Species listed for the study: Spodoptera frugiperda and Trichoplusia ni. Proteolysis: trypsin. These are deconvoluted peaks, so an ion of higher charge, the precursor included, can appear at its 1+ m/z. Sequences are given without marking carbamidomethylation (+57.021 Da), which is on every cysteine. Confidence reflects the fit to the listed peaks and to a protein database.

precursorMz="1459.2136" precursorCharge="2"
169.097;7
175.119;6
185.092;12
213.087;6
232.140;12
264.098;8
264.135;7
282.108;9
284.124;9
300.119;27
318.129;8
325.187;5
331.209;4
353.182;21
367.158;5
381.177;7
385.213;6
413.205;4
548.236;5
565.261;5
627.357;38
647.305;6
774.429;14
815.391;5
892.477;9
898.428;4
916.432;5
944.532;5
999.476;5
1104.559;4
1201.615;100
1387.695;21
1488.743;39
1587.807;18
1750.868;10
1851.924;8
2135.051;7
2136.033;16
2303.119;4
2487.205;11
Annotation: 175.119 y(1) +R; 232.140 y(2) +G; 331.209 y(3) +V; 627.357 y(6) +PQA; 774.429 y(7) +F; 944.532 y(9) +GL; 1104.559 y(10) +C; 1201.615 y(11) +P; 1387.695 y(12) +W; 1488.743 y(13) +T; 1587.807 y(14) +V; 1750.868 y(15) +Y; 1851.924 y(16) +T; 2135.051 y(19) +PDA; 2303.119 y(21) +PA; 2487.205 y(23) +PS; 318.129 b(3) +ETS; 213.087 b(2)-H2O; 300.119 b(3)-H2O; 413.205 b(4)-H2O; 169.097 internal-PA; 185.092 internal-PS; 284.124 internal-APD; 353.182 internal-PSPA; 381.177 internal-PAPD; 548.236 internal-PDATY; 565.261 internal-PSPAPD; 647.305 internal-PDATYV
Call: ETSIPSPAPDATYVTWPCGLFPQAVGR
Estimated confidence: 99%
Modifications: only the fixed ones; Calculated monoisotopic mass: 2916.4116 Da; Precursor mass error: +0.3 ppm; Matched intensity: 84%; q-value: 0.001